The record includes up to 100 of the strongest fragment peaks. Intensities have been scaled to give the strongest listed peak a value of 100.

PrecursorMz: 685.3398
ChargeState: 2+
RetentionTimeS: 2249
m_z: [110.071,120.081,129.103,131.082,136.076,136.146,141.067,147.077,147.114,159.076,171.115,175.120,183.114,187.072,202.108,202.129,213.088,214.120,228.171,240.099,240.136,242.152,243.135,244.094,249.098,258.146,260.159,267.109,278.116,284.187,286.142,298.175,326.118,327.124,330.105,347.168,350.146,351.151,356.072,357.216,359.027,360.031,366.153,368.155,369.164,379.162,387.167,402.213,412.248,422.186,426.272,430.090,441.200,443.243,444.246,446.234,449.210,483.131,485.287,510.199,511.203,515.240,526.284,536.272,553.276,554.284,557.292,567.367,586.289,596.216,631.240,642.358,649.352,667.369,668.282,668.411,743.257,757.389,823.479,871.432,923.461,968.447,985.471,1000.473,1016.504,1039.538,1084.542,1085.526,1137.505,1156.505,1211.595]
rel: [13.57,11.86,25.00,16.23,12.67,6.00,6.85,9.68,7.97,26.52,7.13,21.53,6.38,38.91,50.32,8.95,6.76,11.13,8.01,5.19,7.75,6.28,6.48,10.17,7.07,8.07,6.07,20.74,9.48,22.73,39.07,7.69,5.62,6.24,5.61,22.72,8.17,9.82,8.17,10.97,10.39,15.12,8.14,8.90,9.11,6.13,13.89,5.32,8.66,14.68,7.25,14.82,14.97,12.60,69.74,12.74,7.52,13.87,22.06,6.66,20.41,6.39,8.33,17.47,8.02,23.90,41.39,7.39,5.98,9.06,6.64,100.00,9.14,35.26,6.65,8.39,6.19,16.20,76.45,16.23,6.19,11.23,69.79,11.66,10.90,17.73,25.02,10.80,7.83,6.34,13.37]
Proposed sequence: GEVVNNDPVVGDR
Conf.: high
Mods: none
Formula: C56H92N18O22
Precursor error: +1.2 ppm
Bonds covered: 9 of 12
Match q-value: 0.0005
Organism: Danio rerio
Measured neutral mass: 1368.665 Da
Order not fixed by the main ion series: G1-E2, P8-V9, G11-D12
Assigned peaks: 642.358 -> y6, 985.471 -> y9, 286.142 -> b3, 187.072 -> b2, 159.076 -> a2, 1084.542 -> y10, 347.168 -> y3, 175.120 -> y1, 871.432 -> y8, 757.389 -> y7, 446.234 -> y4, 968.447 -> y9-17, 258.146 -> a3

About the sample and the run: The specimen is from Danio rerio. Experimental condition: material: gut; genotype: wild type. Protein digestion was performed with trypsin. Spectra were acquired by HCD fragmentation; the instrument was Orbitrap Exploris 480.